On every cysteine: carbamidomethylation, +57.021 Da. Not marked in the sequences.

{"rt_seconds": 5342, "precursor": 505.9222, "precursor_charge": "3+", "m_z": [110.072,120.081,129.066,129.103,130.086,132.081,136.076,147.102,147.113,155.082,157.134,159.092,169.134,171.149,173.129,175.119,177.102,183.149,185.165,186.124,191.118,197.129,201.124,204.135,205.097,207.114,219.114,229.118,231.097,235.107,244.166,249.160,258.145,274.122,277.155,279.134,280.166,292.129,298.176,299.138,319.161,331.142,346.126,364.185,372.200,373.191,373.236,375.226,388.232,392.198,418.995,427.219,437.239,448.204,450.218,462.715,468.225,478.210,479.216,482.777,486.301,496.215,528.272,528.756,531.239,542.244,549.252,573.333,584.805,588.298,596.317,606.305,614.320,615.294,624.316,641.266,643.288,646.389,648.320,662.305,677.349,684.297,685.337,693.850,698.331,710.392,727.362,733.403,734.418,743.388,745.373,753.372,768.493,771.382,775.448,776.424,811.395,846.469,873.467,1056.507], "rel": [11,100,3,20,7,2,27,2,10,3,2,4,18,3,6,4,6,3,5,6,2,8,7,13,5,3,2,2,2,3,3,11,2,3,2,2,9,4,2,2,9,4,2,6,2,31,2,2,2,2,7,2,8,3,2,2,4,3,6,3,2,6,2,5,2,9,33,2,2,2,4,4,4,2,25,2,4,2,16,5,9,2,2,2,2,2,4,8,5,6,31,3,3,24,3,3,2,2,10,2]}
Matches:
* KFGFSGFPVTEDGK, probability 0.99
PTMs: none; Protein's organism: Saccharomyces cerevisiae; Neutral mass: 1514.745 Da; Residues the ladder does not order: K1-G6
Peaks accounted for: 120.081 = Imm-F, 549.252 = y_5, 373.191 = y_7^2+, 745.373 = y_7, 624.316 = b_6, 771.382 = b_7, 129.103 = y_1-18, 169.134 = int PV-28, 648.320 = y_6, 204.135 = y_2, 147.113 = y_1, 542.244 = int PVTED, 319.161 = y_3, 280.166 = int PVT-18, 197.129 = int PV, 201.124 = int VT, 130.086 = y_1-17, 364.185 = y_7-18^2+, 743.388 = a_7, 177.102 = int FG-28, 186.124 = y_2-18, 173.129 = int VT-28, 205.097 = int FG, 727.362 = y_7-18, 606.305 = b_6-18, 596.317 = a_6, 292.129 = int GFS, 207.114 = int FS-28, 448.204 = y_4, 753.372 = b_7-18, 235.107 = int FS, 298.176 = int PVT, 531.239 = y_5-18, 231.097 = int TE, 427.219 = int PVTE, 346.126 = int TED

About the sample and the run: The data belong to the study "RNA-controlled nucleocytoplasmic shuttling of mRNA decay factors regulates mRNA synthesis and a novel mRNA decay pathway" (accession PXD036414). Sample organism: Saccharomyces cerevisiae. Conditions of this sample: treatment: anti-FLAG pull-down (bait Xrn1-FLAG); extract: SDS-PAGE in-gel tryptic digest. Protease: trypsin. The measurements used Q Exactive as the mass spectrometer and HCD for fragmentation.